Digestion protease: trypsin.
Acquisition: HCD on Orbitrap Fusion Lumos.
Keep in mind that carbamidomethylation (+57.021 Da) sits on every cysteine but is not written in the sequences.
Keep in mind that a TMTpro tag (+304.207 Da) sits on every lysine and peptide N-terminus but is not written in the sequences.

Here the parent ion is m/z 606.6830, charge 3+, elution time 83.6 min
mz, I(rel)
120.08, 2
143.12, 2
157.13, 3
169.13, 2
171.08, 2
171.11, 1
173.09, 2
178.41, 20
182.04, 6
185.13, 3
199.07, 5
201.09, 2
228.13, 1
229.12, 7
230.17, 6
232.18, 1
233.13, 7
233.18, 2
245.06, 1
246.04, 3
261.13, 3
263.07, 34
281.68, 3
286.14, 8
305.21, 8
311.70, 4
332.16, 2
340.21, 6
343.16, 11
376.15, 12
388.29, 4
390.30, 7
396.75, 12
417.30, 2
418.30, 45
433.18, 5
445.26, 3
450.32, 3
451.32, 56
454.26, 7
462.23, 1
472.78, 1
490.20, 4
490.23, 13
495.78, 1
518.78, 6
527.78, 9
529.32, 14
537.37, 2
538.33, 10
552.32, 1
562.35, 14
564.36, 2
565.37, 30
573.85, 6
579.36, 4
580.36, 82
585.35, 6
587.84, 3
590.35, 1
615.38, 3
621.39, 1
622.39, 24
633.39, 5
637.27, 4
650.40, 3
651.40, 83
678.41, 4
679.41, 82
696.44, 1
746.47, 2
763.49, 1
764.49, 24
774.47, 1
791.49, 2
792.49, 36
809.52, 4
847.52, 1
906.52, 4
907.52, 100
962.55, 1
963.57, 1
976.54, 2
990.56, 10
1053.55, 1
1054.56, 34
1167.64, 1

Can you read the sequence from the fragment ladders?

The precursor ion (m/z 606.6830, charge 3+) has a neutral mass of 1817.027 Da.

y series, read from the C-terminus, beginning at water plus a proton (19.018):
y1 451.32: +432.30 = K(+304.21)
y2 580.36: +129.04 = E
y3 651.40: +71.04 = A
y4 764.49: +113.09 = L/I
Delta mass, final y ion to intact peptide (MH+): 1053.54 = residues left unassigned

b ions read from the N-terminal end; the starting point is a proton (1.007):
b1 418.30: +417.29 = L/I with the terminal +304.21
b2 565.37: +147.07 = F
b3 622.39: +57.02 = G
b4 679.41: +57.02 = G
b5 792.49: +113.08 = L/I
b6 907.52: +115.03 = D
b7 1054.56: +147.04 = M(+15.99)
b8 1167.64: +113.08 = L/I
Last b ion to whole peptide (MH+, less water): 632.38 = residues left unassigned

The peptide matched here is IFGGLDM(ox)LAEK; its mass is calculated as 1817.025 Da. Note that the steps do not separate L from I.

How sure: confident
Peak assignments: b6 907.52; y3 651.40; b4 679.41; y2 580.36; y1 451.32; b1 418.30; b5 792.49; int(DM(ox)) 263.07; b7 1054.56; b2 565.37; b3 622.39; y4 764.49; y2-H2O 562.35; int(LDM(ox)) 376.15; int(GGLD) 343.16; b7-CH4SO 990.56; int(GLD) 286.14; tag ion 305.21; int(M(ox)L-CO) 233.13; int(LD) 229.12; a1 390.30; precursor-CH4SO³⁺ 585.35; y3-H2O 633.39; int(GLDM(ox)) 433.18; int(M(ox)L) 261.13; y2-H2O²⁺ 281.68; int(LA-CO) 157.13; int(LA) 185.13; int(GL-CO) 143.12; int(M(ox)LA) 332.16; int(AE) 201.09; int(AE-CO) 173.09; y4-H2O 746.47; imm F 120.08; a2 537.37; y5-CH4SO 847.52; int(GL) 171.11; int(GGL) 228.13; b8 1167.64; y6-CH4SO 962.55